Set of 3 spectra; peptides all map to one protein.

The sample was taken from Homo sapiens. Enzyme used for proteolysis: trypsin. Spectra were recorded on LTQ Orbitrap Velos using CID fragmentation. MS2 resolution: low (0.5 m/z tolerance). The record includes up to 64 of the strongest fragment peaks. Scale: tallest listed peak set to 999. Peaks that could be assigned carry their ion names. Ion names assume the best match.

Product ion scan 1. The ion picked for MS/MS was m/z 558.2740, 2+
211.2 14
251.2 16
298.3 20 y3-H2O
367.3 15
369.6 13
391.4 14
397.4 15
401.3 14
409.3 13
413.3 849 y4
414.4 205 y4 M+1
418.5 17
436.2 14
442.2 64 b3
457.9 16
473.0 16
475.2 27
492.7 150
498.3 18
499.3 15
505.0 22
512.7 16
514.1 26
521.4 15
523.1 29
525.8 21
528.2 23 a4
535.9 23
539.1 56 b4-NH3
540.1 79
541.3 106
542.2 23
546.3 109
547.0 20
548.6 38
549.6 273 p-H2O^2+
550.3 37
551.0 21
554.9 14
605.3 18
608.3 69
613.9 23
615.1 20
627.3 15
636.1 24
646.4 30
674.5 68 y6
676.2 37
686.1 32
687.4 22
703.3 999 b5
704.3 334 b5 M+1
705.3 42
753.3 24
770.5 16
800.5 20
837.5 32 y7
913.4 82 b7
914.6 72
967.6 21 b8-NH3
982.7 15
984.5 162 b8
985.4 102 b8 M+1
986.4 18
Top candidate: DYYNFPLAL [very strong, 99%]

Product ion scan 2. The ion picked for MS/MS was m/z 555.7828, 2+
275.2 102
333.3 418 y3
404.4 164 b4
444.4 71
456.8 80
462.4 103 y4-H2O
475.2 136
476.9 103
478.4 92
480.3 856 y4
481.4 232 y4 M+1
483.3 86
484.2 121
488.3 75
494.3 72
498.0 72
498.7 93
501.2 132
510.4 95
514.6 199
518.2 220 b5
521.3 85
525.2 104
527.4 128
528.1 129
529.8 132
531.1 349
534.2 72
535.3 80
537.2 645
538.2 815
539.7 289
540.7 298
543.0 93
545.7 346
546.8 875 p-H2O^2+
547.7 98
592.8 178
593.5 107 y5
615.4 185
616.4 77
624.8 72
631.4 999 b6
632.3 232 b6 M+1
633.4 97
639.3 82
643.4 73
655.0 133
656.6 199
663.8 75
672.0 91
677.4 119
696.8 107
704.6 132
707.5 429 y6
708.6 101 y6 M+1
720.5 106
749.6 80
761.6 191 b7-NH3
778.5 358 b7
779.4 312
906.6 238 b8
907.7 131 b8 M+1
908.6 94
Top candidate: GAFQNLFQSV [very strong, 98%]

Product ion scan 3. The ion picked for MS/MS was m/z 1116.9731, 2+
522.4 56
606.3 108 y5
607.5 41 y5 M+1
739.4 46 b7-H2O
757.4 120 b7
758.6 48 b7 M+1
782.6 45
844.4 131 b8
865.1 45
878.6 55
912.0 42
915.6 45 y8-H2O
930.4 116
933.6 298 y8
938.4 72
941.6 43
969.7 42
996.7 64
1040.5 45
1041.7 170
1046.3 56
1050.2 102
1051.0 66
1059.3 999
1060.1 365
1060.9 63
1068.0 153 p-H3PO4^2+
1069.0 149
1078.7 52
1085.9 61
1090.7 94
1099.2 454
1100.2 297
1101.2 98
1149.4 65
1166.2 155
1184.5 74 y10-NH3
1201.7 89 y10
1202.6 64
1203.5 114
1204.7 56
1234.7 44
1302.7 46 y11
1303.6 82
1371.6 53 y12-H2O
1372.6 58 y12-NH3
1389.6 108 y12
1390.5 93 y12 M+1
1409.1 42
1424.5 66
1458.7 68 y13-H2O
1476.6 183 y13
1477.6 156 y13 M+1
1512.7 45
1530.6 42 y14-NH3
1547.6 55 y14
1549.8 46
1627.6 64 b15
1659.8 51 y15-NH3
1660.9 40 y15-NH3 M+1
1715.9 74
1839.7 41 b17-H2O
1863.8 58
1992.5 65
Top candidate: LQEEGEASSTTS[Phospho]PTEETTQK [very strong, 98%]

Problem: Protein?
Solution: Androgen receptor (AR, P10275).

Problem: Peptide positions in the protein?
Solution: GAFQNLFQSV (21-30), DYYNFPLAL (363-371), LQEEGEASSTTSPTEETTQK (640-659).

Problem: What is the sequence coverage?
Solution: covered=39; length=920 residues; coverage=4%